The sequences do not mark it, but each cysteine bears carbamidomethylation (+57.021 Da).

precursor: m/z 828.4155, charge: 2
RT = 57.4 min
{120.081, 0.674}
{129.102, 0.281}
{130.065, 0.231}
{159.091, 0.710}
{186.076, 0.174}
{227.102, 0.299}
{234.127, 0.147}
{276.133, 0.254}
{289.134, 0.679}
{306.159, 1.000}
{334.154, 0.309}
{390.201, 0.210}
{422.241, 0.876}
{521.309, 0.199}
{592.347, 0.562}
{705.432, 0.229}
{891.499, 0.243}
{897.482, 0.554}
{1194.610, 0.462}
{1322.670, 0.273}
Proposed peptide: WFQSTDWIAVFQK, 0.99
Modified residues: none | Formula: C81H110N18O20 | Calculated monoisotopic mass: 1654.8144 Da | Precursor error: +1.2 ppm | Cleavages seen: 7 of 12 | Observed mass: 1654.816 Da | Order taken from the database: W1-F2, S4-D6, F11-K13
Peaks accounted for: 120.08 is imm(F), 129.10 is y1-H2O, 159.09 is imm(W), 276.13 is internal FQ, 306.16 is a2, 334.15 is b2, 422.24 is y3, 521.31 is y4, 592.35 is y5, 705.43 is y6, 891.50 is y7, 1194.61 is y10, 1322.67 is y11

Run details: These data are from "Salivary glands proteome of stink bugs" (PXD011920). Protein digestion was performed with trypsin. Acquired on Q Exactive Plus.